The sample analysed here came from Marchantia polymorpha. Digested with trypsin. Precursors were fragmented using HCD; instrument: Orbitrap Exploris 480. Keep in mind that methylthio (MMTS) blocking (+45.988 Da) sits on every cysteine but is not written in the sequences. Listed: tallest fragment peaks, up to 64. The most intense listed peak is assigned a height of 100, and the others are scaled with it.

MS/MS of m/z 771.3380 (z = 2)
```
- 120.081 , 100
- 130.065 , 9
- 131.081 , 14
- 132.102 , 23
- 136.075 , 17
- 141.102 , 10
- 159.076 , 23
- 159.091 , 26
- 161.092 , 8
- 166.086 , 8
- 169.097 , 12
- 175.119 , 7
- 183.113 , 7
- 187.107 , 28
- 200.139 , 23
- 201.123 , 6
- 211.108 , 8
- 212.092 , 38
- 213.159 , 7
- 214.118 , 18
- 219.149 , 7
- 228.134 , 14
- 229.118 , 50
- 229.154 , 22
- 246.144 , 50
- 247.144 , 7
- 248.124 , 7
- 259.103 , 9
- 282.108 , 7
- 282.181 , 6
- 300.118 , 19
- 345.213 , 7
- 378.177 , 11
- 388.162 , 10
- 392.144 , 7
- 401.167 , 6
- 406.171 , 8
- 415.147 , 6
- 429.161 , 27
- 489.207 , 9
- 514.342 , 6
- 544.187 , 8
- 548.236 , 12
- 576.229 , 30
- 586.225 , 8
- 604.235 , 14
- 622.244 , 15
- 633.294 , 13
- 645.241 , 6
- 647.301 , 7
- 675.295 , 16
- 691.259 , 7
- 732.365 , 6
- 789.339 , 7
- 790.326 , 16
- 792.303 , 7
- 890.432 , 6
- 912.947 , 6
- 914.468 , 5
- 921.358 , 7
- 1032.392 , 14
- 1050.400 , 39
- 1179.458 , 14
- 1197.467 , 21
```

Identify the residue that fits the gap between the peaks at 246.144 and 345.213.
That is a gap of 99.069, so it matches valine (V) (residue mass 99.068).

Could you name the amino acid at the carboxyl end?
L/I (leucine or isoleucine).

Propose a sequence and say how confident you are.
* GSGGFTDPSDEFVNL (99%)

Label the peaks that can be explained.
y1 = 132.102, y2 = 246.144, y3 = 345.213, b4 = 259.103, b5 = 406.171, b7 = 622.244, b10 = 921.358, b11 = 1050.400, b12 = 1197.467, y2-H2O = 228.134, y2-NH3 = 229.118, b5-H2O = 388.162, b6-H2O = 489.207, b7-H2O = 604.235, b11-H2O = 1032.392, b12-H2O = 1179.458, a5 = 378.177, int(VN) = 214.118, int(FV-CO) = 219.149, int(FV) = 247.144, int(DPS-H2O) = 282.108, int(DPS) = 300.118, int(DEF) = 392.144, int(TDPS) = 401.167, int(DPSD) = 415.147, int(PSDE) = 429.161, int(PSDEF) = 576.229, int(PSDEFV) = 675.295, F immonium = 120.081